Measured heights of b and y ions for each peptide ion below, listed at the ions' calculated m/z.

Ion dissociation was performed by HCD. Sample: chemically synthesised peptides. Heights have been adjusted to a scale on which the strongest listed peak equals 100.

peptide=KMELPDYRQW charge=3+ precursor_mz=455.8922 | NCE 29
1) 205.097/21 = y(1)
2) 260.143/7 = b(2)
3) 326.664/4 = y(4)^2
4) 333.156/3 = y(2)
5) 389.185/36 = b(3)
6) 432.704/43 = y(6)^2
7) 489.257/26 = y(3)
8) 502.269/100 = b(4)
9) 517.260/9 = b(8)^2
10) 581.290/13 = b(9)^2
11) 599.322/3 = b(5)
12) 652.320/58 = y(4)
13) 714.349/23 = b(6)
14) 767.347/46 = y(5)
15) 864.400/12 = y(6)

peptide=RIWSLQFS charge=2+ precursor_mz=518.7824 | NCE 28
1) 106.050/8 = y(1)
2) 253.118/37 = y(2)
3) 270.192/2 = b(2)
4) 328.698/4 = b(5)^2
5) 381.177/2 = y(3)
6) 392.727/3 = b(6)^2
7) 456.272/6 = b(3)
8) 466.261/3 = b(7)^2
9) 543.304/19 = b(4)
10) 656.388/37 = b(5)
11) 784.446/100 = b(6)
12) 931.515/6 = b(7)

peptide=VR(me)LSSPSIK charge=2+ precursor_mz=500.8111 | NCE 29
1) 147.113/77 = y(1)
2) 260.197/23 = y(2)
3) 270.192/1 = b(2)
4) 327.700/7 = b(6)^2
5) 371.216/8 = b(7)^2
6) 444.282/9 = y(4)
7) 470.309/2 = b(4)
8) 531.314/1 = y(5)
9) 557.341/29 = b(5)
10) 618.346/2 = y(6)
11) 731.430/13 = y(7)
12) 741.425/100 = b(7)
13) 854.509/76 = b(8)

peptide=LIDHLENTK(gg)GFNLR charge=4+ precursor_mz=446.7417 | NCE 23
1) 175.119/5 = y(1)
2) 227.175/12 = b(2)
3) 240.134/2 = b(4)^2
4) 288.203/7 = y(2)
5) 303.672/2 = y(5)^2
6) 361.198/4 = b(6)^2
7) 393.544/5 = b(9)^3
8) 402.246/23 = y(3)
9) 412.551/2 = b(10)^3
10) 424.741/9 = y(6)^2
11) 461.574/3 = b(11)^3
12) 468.743/5 = b(8)^2
13) 475.264/10 = y(7)^2
14) 479.261/7 = b(4)
15) 481.588/6 = y(11)^3
16) 519.930/81 = y(12)^3
17) 532.286/6 = y(8)^2
18) 549.314/18 = y(4)
19) 557.625/100 = y(13)^3
20) 596.807/4 = y(9)^2
21) 606.336/79 = y(5)
22) 653.349/6 = y(10)^2
23) 721.388/6 = b(6)
24) 779.392/3 = y(12)^2
25) 835.431/4 = b(7)
26) 848.474/4 = y(6)

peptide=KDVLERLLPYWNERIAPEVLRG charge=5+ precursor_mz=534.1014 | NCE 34
1) 173.116/2 = y(3)^2
2) 222.650/9 = y(4)^2
3) 232.140/10 = y(2)
4) 244.129/8 = b(2)
5) 335.698/51 = y(6)^2
6) 343.198/4 = b(3)
7) 345.224/100 = y(3)
8) 371.216/8 = y(7)^2
9) 427.758/20 = y(8)^2
10) 444.293/94 = y(4)
11) 456.282/1 = b(4)
12) 471.934/2 = b(11)^3
13) 484.300/87 = b(8)^2
14) 505.809/8 = y(9)^2
15) 532.827/45 = b(9)^2
16) 567.302/3 = y(14)^3
17) 570.330/20 = y(10)^2
18) 573.336/34 = y(5)
19) 585.324/3 = b(5)
20) 604.997/28 = y(15)^3
21) 614.358/46 = b(10)^2
22) 627.352/80 = y(11)^2
23) 642.691/20 = y(16)^3
24) 666.370/57 = b(16)^3
25) 670.388/19 = y(6)
26) 698.721/1 = b(17)^3
27) 707.398/3 = b(11)^2
28) 720.391/28 = y(12)^2
29) 741.425/3 = y(7)
30) 741.736/8 = b(18)^3
31) 764.420/1 = b(12)^2
32) 801.923/3 = y(13)^2
33) 828.941/2 = b(13)^2
34) 854.509/4 = y(8)
35) 906.991/1 = y(15)^2
36) 963.533/2 = y(16)^2
37) 967.594/8 = b(8)
38) 999.052/5 = b(16)^2
39) 1112.100/1 = b(18)^2

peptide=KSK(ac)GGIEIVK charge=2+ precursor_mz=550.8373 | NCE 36
1) 147.113/73 = y(1)
2) 216.134/4 = b(2)
3) 246.181/49 = y(2)
4) 359.265/14 = y(3)
5) 371.708/6 = b(7)^2
6) 386.240/7 = b(3)
7) 428.250/2 = b(8)^2
8) 443.261/6 = b(4)
9) 488.308/9 = y(4)
10) 500.283/9 = b(5)
11) 601.392/2 = y(5)
12) 613.367/30 = b(6)
13) 658.413/6 = y(6)
14) 715.435/33 = y(7)
15) 742.409/100 = b(7)
16) 855.493/63 = b(8)
17) 885.540/18 = y(8)
18) 954.562/18 = b(9)
19) 972.572/49 = y(9)